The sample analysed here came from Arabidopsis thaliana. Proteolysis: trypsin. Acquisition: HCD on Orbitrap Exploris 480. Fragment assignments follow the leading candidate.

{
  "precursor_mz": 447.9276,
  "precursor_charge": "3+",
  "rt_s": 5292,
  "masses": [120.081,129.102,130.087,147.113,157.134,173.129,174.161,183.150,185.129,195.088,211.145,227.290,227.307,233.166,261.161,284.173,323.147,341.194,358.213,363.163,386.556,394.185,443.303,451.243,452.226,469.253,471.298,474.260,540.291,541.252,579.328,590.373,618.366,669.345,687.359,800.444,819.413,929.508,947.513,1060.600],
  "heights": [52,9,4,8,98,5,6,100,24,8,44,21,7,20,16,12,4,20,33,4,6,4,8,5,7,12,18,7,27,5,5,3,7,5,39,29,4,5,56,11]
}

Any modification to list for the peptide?
None to report.

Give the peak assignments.
imm. F 120.08
y1-H2O 129.10
y1-NH3 130.09
y1 147.11
a2 157.13
int LP-CO 183.15
b2 185.13
int GH 195.09
int LP 211.15
int IF-CO 233.17
int IF 261.16
y2 284.17
int QGH 323.15
y3 341.19
int PIF 358.21
y10+++ 386.56
int AQGH 394.19
y4-H2O 451.24
y4-NH3 452.23
y4 469.25
int LPIF 471.30
y8++ 474.26
y5 540.29
y10++ 579.33
int PIFLF 618.37
y6 687.36
y7 800.44
y8 947.51
y9 1060.60

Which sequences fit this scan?
ALPIFLFAQGHK
Confidence: almost certain